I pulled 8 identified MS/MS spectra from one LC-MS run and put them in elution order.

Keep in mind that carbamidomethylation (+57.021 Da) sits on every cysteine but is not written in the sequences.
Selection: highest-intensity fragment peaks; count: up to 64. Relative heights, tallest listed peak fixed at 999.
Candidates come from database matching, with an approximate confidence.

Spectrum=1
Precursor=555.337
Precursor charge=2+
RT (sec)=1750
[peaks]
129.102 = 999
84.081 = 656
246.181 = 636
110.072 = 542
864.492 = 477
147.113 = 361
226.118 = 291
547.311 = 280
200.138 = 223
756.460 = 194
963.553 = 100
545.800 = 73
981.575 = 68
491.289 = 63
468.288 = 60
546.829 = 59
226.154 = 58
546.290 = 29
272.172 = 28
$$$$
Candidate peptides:
- KPQPAKVDVK (confidence 0.99)
Bond coverage: 5 of 9; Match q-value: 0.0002; Organism: Pseudomonas putida; Stretches of unproven order: P4-D8
Explained peaks:
| m/z | ion |
|---|---|
| 147.113 | y1 |
| 246.181 | y2 |
| 756.460 | y7 |
| 981.575 | y9 |
| 491.289 | y9 2+ |
| 226.154 | b2 |
| 864.492 | b8 |
| 963.553 | b9 |
| 129.102 | y1-H2O |
| 84.081 | imm(K-NH3) |

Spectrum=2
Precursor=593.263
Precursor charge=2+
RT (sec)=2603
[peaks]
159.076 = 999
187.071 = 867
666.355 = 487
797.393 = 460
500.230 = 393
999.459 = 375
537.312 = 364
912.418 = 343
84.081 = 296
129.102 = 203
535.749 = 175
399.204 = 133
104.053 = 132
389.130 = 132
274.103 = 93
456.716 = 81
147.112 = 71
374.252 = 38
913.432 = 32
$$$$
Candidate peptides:
- DASDMEYARK (confidence 0.99)
Bond coverage: 8 of 9; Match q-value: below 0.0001; Organism: Pseudomonas putida; Stretches of unproven order: A8-R9
Explained peaks:
| m/z | ion |
|---|---|
| 147.112 | y1 |
| 374.252 | y3 |
| 537.312 | y4 |
| 666.355 | y5 |
| 797.393 | y6 |
| 399.204 | y6 2+ |
| 912.418 | y7 |
| 456.716 | y7 2+ |
| 999.459 | y8 |
| 500.230 | y8 2+ |
| 535.749 | y9 2+ |
| 187.071 | b2 |
| 274.103 | b3 |
| 389.130 | b4 |
| 129.102 | y1-H2O |
| 159.076 | a2 |
| 84.081 | imm(K-NH3) |
| 104.053 | imm(M) |

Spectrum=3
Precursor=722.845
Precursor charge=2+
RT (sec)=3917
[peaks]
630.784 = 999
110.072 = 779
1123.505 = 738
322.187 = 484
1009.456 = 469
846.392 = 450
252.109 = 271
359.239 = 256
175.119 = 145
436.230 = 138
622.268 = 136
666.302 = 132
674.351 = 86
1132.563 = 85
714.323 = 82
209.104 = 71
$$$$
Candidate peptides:
- LAHNYGDEADIAR (confidence 0.99)
Bond coverage: 8 of 12; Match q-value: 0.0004; Organism: Pseudomonas putida; Stretches of unproven order: G6-D7, E8-D10, I11-A12
Explained peaks:
| m/z | ion |
|---|---|
| 175.119 | y1 |
| 359.239 | y3 |
| 674.351 | y6 |
| 846.392 | y8 |
| 1009.456 | y9 |
| 1123.505 | y10 |
| 630.784 | y11 2+ |
| 666.302 | y12 2+ |
| 322.187 | b3 |
| 436.230 | b4 |
| 622.268 | y11-NH3 2+ |
| 714.323 | precursor-NH3 2+ |
| 209.104 | int. AH |
| 252.109 | int. HN |
| 110.072 | imm(H) |

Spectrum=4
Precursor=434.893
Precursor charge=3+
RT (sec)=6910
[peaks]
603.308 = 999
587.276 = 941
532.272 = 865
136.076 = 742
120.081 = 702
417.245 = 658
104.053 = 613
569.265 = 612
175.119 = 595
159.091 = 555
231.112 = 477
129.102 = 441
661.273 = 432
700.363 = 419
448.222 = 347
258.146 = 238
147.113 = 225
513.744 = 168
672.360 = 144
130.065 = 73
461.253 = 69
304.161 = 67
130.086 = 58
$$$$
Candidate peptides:
- DREVSLADLER (confidence 0.99)
Bond coverage: 6 of 10; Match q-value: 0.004; Organism: Pseudomonas putida; Stretches of unproven order: D1-S5
Explained peaks:
| m/z | ion |
|---|---|
| 175.119 | y1 |
| 304.161 | y2 |
| 417.245 | y3 |
| 532.272 | y4 |
| 603.308 | y5 |
| 587.276 | b5 |
| 700.363 | b6 |
| 569.265 | b5-H2O |

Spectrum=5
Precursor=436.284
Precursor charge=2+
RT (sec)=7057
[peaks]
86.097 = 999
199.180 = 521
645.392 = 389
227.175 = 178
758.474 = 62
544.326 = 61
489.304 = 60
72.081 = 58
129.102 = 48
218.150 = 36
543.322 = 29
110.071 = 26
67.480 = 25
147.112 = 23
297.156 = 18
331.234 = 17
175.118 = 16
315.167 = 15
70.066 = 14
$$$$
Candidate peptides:
- LLGVSALAK (confidence 0.99)
Bond coverage: 6 of 8; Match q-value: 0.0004; Organism: Pseudomonas putida; Stretches of unproven order: G3-V4, S5-A6
Explained peaks:
| m/z | ion |
|---|---|
| 147.112 | y1 |
| 218.150 | y2 |
| 331.234 | y3 |
| 489.304 | y5 |
| 645.392 | y7 |
| 758.474 | y8 |
| 227.175 | b2 |
| 129.102 | y1-H2O |
| 199.180 | a2 |
| 315.167 | int. GVSA |
| 72.081 | imm(V) |
| 86.097 | imm(L/I) |

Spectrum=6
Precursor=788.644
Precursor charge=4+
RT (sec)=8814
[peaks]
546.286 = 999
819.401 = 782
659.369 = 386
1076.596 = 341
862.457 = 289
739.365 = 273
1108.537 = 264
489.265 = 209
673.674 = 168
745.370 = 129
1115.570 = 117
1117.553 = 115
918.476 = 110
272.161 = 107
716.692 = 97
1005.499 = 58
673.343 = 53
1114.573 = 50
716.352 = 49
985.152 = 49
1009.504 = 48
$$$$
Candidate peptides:
- TVAVHSTADRELMHLGLADESVCIGPASSK (confidence 0.90)
Bond coverage: 8 of 29; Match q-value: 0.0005; Organism: Pseudomonas putida; Stretches of unproven order: T1-A3, V4-D19, P26-K30
Explained peaks:
| m/z | ion |
|---|---|
| 489.265 | y5 |
| 546.286 | y6 |
| 659.369 | y7 |
| 819.401 | y8 |
| 918.476 | y9 |
| 1005.499 | y10 |
| 272.161 | b3 |
| 1009.504 | b19 2+ |
| 673.343 | b19 3+ |
| 716.352 | b20 3+ |
| 1117.553 | b21 2+ |
| 745.370 | b21 3+ |
| 1108.537 | b21-H2O 2+ |
| 716.692 | b20 3+ isotope |

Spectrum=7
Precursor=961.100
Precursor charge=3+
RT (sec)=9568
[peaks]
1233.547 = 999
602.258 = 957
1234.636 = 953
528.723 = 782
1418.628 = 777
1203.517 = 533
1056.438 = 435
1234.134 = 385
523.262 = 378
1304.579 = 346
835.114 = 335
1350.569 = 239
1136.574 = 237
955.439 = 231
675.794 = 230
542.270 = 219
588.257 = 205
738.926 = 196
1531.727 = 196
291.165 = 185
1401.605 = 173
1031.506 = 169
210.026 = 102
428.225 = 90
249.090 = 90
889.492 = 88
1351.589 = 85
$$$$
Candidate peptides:
- TM[Oxidation]EPHSASAQFFINASDNDFLNHSGK (confidence 0.85)
- another sequence or form (confidence 0.15)
Bond coverage: 10 of 25; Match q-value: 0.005; Organism: Pseudomonas putida; Stretches of unproven order: T1-M2, E3-Q10, S16-L21, S24-K26
Explained peaks:
| m/z | ion |
|---|---|
| 291.165 | y3 |
| 428.225 | y4 |
| 542.270 | y5 |
| 1233.547 | y11 |
| 1304.579 | y12 |
| 1418.628 | y13 |
| 1531.727 | y14 |
| 249.090 | b2 |
| 1056.438 | b10 |
| 528.723 | b10 2+ |
| 1203.517 | b11 |
| 602.258 | b11 2+ |
| 1350.569 | b12 |
| 675.794 | b12 2+ |
| 1401.605 | y13-NH3 |

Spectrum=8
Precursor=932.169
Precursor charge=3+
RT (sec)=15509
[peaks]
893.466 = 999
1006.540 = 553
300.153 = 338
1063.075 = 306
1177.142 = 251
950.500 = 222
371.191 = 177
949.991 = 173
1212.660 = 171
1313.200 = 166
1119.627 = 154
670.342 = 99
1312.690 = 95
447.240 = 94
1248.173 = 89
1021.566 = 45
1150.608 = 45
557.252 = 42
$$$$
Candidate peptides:
- AVEAADLIINIGHDVIEKPPFFMVR (confidence 0.90)
Bond coverage: 11 of 24; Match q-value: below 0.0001; Organism: Pseudomonas putida; Stretches of unproven order: A1-V2, N10-I16, P19-R25
Explained peaks:
| m/z | ion |
|---|---|
| 893.466 | y7 |
| 447.240 | y7 2+ |
| 1021.566 | y8 |
| 1150.608 | y9 |
| 949.991 | y16 2+ |
| 1006.540 | y17 2+ |
| 1063.075 | y18 2+ |
| 1119.627 | y19 2+ |
| 1177.142 | y20 2+ |
| 1212.660 | y21 2+ |
| 1248.173 | y22 2+ |
| 1312.690 | y23 2+ |
| 300.153 | b3 |
| 371.191 | b4 |
| 557.252 | b6 |
| 670.342 | b7 |
| 950.500 | y16 2+ isotope |
| 1313.200 | y23 2+ isotope |

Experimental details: Species of origin: Pseudomonas putida KT2440. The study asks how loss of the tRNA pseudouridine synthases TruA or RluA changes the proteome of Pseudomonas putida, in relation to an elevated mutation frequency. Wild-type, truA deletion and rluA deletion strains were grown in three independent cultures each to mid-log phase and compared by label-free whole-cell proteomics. Recorded for this sample: strain: PaW85 (KT2440 isogenic); material: whole cells; genotype: wild type; medium: M9 glucose + casamino acids; time: mid-log phase. Proteins were digested with trypsin. Spectra were acquired on LTQ Orbitrap XL.